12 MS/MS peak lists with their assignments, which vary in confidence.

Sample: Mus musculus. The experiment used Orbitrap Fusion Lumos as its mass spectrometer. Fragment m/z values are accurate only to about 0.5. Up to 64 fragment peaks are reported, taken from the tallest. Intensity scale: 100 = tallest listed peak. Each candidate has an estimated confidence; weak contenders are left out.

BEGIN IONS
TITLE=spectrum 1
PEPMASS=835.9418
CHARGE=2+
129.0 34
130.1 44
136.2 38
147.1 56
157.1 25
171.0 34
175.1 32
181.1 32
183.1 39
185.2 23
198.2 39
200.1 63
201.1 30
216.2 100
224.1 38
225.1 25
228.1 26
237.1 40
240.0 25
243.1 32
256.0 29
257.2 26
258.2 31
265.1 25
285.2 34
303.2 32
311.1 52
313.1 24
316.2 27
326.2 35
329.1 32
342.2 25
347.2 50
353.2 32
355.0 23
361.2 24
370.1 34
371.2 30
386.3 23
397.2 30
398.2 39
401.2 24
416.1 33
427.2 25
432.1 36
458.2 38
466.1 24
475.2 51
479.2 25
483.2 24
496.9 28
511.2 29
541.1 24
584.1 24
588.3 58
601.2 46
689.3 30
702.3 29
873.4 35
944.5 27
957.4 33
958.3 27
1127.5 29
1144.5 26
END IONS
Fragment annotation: no assignments
Best candidate: unidentified

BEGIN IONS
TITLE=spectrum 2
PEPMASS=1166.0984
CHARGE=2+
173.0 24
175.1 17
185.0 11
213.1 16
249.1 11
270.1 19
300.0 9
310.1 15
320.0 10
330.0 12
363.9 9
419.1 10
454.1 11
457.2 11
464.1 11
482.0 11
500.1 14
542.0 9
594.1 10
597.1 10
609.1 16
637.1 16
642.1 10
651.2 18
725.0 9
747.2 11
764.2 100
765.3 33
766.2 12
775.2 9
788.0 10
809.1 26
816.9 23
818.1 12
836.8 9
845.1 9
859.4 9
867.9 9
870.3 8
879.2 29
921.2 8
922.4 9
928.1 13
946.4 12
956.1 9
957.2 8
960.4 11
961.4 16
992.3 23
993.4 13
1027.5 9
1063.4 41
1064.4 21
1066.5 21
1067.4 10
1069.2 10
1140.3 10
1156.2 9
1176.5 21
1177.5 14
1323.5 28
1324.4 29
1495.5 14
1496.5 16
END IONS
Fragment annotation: no assignments
Best candidate: no reliable match

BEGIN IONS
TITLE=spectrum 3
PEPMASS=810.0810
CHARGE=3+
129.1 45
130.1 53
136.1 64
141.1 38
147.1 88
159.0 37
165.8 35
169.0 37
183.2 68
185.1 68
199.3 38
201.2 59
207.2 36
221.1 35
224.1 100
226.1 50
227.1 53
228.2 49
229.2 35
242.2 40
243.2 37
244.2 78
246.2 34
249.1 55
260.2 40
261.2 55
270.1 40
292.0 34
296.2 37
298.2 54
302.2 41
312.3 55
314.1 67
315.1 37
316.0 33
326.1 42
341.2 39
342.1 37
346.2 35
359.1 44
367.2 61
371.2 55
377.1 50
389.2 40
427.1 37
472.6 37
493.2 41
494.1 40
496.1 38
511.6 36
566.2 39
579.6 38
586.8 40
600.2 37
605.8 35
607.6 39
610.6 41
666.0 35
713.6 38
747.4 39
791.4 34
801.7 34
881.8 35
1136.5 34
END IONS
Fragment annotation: 666.0 y11++, 201.2 b2 +VT, 298.2 b3 +P, 600.2 b6 +SSK, 270.1 a3
Best candidate: VTPSSKIVGDLAQFMVQNGLS[Phospho]R as its M+1 isotope
ID confidence: 0.55
Could also be: VTPSSKIVGDLAQFMVQN[Deamidated]GLS[Phospho]R (0.10)
The 1 Da shift has two readings: isotope or deamidation.

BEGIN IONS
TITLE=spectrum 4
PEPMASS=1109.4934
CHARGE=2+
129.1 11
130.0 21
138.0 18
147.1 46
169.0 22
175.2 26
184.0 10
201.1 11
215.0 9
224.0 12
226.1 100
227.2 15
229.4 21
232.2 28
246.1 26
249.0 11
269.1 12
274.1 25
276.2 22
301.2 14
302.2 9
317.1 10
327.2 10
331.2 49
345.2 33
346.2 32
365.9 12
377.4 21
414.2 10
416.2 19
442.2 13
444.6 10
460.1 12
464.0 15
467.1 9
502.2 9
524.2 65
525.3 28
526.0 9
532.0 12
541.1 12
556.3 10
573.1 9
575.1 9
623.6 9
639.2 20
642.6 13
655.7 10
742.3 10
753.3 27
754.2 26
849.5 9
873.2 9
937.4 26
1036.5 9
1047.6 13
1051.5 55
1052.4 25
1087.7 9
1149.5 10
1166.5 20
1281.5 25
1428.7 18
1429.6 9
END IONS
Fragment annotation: no assignments
Best candidate: none found

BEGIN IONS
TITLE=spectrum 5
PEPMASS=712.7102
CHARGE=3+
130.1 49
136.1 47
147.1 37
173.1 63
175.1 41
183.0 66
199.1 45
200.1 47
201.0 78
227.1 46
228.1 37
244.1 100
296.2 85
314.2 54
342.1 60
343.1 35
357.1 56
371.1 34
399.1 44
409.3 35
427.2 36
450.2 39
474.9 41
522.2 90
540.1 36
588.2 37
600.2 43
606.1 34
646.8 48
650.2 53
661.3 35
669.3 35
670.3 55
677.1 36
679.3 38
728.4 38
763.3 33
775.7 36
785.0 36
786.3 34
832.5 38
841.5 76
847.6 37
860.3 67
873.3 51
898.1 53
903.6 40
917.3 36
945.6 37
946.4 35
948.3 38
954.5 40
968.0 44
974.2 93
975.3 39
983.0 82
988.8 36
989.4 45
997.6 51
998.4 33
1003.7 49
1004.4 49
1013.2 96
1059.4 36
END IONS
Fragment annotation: 147.1 y1 +K, 244.1 y2 +P, 669.3 y12++, 832.5 y15++ +RGN, 903.6 y17++ +AA, 968.0 y18++ +E, 201.0 b2 +SL, 728.4 b14++, 785.0 b15++ +L, 841.5 b16++ +I, 898.1 b17++ +I, 173.1 a2
Best candidate: SLEAARGNGT[Phospho]SMISLIIPPK as its M+1 isotope
ID confidence: 0.30
Could also be: SLEAARGNGTSMIS[Phospho]LIIPPK as its M+1 isotope (0.30); SLEAARGNGTS[Phospho]MISLIIPPK as its M+1 isotope (0.30)
The fragments leave the site open.

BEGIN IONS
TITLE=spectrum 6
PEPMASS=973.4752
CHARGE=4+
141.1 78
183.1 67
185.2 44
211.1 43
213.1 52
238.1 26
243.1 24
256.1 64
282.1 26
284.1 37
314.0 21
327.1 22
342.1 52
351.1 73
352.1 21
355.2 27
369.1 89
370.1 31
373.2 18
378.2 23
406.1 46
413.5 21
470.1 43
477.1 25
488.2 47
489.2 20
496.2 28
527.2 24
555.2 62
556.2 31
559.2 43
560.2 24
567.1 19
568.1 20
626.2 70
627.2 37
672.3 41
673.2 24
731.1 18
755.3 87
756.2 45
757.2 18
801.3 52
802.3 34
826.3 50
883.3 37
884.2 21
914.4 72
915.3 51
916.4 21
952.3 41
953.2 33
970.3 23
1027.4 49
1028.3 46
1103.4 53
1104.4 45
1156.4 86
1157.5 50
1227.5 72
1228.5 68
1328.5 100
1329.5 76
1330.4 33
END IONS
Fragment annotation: no assignments
Best candidate: none found

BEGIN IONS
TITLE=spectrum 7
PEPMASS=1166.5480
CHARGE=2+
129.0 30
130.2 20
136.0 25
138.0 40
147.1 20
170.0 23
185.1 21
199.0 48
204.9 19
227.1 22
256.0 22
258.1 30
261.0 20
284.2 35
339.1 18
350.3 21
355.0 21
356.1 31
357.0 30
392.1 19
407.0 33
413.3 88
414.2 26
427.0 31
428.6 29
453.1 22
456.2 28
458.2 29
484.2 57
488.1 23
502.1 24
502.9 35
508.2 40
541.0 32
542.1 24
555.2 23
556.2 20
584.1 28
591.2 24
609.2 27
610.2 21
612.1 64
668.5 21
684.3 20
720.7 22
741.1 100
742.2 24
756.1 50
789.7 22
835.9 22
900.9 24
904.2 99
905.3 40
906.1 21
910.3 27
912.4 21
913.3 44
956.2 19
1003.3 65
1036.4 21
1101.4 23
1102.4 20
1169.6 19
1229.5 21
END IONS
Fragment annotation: no assignments
Best candidate: unidentified

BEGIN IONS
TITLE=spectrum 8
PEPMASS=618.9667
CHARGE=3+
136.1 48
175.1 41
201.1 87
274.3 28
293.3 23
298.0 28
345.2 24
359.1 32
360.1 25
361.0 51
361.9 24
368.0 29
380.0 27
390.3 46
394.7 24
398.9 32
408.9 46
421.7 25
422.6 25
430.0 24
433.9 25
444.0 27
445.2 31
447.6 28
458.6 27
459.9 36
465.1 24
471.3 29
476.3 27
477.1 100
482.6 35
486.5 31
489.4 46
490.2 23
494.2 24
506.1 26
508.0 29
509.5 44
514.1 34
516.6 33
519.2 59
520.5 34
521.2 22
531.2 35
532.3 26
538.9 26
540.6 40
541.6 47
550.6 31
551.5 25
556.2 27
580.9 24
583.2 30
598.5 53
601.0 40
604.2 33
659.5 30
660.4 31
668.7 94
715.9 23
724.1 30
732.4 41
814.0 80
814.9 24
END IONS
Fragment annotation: no assignments
Best candidate: unidentified

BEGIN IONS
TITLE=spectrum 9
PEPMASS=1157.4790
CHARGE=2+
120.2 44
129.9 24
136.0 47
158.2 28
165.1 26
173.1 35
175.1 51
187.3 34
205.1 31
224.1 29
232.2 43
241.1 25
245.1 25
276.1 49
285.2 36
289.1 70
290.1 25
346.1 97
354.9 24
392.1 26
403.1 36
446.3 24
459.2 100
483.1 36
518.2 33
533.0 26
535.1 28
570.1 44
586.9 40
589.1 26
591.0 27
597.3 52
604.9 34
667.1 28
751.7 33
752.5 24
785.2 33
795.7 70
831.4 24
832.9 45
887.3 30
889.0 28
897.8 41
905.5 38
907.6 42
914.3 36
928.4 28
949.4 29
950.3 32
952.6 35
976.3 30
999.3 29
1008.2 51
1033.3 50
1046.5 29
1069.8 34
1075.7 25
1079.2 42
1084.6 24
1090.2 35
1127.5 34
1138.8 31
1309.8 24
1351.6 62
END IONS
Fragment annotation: no assignments
Best candidate: unidentified

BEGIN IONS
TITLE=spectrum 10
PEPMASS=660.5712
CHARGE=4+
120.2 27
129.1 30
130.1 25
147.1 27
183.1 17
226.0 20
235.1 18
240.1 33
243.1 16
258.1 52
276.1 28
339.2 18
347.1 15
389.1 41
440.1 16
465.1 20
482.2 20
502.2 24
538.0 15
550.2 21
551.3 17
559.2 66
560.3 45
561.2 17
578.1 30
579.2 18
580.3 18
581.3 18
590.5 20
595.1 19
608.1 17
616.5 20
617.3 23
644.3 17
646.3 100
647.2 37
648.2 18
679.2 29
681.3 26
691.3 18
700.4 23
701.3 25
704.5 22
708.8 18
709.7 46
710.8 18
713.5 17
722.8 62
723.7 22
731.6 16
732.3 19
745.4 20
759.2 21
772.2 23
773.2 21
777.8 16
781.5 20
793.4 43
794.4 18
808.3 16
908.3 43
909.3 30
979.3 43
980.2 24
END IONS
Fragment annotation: 147.1 y1 +K, 276.1 y2 +E, 389.1 y3 +L, 502.2 y4 +L, 559.2 y5 +G, 646.3 y6 +S, 793.4 y7 +F, 908.3 y8 +D, 979.3 y9 +A, 590.5 y11++ +VT, 258.1 y2-H2O, 731.6 b13-H3PO4++, 647.2 y6 M+1, 794.4 y7 M+1, 909.3 y8 M+1, 980.2 y9 M+1
Best candidate: [Acetyl]-QKPELT[Phospho]EEQLAAVTADFSGLLEK
ID confidence: 0.60
Could also be: [Acetyl]-QKPELTEEQLAAVT[Phospho]ADFSGLLEK (0.35)
The fragments leave the site open.

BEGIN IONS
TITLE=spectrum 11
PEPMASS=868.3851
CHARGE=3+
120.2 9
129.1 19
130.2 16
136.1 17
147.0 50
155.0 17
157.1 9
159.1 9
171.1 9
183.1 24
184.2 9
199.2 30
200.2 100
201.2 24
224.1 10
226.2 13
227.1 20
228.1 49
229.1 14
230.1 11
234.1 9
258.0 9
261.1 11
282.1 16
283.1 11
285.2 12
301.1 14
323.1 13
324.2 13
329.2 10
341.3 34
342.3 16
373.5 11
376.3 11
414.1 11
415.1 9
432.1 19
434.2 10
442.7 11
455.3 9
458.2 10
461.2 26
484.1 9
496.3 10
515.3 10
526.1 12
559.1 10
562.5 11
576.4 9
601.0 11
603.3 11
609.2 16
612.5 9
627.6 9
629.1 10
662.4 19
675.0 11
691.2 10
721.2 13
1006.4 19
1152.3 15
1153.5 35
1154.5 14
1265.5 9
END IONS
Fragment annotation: no assignments
Best candidate: no peptide assigned

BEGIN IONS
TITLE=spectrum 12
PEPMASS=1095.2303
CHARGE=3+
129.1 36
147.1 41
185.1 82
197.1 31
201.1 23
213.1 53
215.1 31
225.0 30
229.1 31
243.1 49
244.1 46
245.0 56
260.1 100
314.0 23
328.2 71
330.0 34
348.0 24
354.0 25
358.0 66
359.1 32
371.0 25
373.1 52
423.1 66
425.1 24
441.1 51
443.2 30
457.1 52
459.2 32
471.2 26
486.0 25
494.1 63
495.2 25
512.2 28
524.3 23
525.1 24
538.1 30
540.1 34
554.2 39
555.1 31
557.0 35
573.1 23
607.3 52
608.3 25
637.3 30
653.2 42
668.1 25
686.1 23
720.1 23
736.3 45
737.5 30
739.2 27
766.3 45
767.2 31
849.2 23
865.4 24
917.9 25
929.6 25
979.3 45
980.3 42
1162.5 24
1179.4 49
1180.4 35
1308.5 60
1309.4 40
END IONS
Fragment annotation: no assignments
Best candidate: no reliable match